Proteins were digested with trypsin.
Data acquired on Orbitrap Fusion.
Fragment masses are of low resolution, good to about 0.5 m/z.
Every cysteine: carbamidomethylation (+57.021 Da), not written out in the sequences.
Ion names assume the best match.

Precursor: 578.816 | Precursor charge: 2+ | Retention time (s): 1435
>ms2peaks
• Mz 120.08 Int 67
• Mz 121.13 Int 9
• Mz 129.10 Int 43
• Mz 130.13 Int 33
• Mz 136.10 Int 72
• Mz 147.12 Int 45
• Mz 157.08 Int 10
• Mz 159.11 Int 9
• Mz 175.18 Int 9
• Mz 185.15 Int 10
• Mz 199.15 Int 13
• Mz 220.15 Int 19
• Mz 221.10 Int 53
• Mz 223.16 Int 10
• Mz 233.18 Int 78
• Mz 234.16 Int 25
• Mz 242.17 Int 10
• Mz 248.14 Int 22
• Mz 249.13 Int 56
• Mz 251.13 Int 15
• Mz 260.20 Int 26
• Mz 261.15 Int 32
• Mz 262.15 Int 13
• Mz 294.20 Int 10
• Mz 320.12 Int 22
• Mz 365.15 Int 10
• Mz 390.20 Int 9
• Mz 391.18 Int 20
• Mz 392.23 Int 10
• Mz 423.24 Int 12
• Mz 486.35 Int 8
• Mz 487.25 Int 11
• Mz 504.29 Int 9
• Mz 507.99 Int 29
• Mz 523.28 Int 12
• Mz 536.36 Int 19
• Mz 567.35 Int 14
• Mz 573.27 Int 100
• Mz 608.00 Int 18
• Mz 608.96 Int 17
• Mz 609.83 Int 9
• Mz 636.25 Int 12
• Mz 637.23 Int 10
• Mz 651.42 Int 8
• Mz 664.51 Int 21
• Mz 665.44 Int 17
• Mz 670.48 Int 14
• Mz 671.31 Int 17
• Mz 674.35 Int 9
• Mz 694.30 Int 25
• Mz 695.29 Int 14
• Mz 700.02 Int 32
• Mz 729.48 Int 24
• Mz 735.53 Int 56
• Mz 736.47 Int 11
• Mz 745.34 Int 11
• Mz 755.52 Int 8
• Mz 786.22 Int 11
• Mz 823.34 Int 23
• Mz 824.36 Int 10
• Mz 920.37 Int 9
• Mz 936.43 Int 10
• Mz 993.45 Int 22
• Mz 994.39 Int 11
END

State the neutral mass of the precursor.
The value is 1155.617 Da, the product of (m/z − 1.00728) and 2.

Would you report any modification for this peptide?
No, nothing to report.

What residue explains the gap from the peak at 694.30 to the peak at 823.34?
A difference of 129.04 is observed; it matches glutamate (E), residue mass 129.04.

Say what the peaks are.
147.12 y(1) +K
260.20 y(2) +L
423.24 y(3) +Y
536.36 y(4) +L
694.30 y(6) +GT
823.34 y(7) +E
936.43 y(8) +L
221.10 b(2) +YG
129.10 y(1)-H2O
242.17 y(2)-H2O
993.45 y(9) or b(9)-NH3
695.29 y(6) iso1
824.36 y(7) iso1

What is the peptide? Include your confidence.
YGLEGTLYLK (prob. 99%)

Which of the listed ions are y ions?
y1, y2, y3, y4, y6, y7 and y8.

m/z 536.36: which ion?
The ion y(4) gives the peak at m/z 536.36; it corresponds to the last 4 residues (LYLK), charge 1+.

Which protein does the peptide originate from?
Exosome complex exonuclease RRP44 (Dis3-RA, I1WYH0, Drosophila melanogaster), residues 898 to 907 (shared; other genes: 1).